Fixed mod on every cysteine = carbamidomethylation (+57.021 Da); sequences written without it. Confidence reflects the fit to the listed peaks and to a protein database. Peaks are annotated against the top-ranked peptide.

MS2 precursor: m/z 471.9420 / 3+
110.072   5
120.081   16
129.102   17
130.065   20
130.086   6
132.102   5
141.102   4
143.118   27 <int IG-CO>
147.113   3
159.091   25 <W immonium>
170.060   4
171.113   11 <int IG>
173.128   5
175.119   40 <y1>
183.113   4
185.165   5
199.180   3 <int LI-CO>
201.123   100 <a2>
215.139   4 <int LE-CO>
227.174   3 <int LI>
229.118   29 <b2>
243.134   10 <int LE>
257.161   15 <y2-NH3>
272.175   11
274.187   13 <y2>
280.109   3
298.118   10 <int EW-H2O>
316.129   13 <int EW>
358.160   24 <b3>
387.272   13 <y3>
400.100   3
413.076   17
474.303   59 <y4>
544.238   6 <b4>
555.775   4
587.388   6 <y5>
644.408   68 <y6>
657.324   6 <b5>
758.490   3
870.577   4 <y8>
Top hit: DLEWLIGLSLVR
Posterior probability: 99%
Formula: C66H108N16O18; Mass error: +1.0 ppm; Cleavages seen: 10 of 11; Species: Aliivibrio salmonicida; Residues whose order the peaks leave open: D1-L2

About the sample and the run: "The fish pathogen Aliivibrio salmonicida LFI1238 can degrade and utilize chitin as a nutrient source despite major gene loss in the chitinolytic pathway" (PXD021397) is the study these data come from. The biological material was derived from Aliivibrio salmonicida LFI1238. Experimental condition: strain: LFI1238; medium: minimal medium with 1% beta-chitin as sole carbon source; time: mid-exponential phase. Protease for the digest: trypsin. The instrument in this experiment was Q Exactive; ions were fragmented by HCD.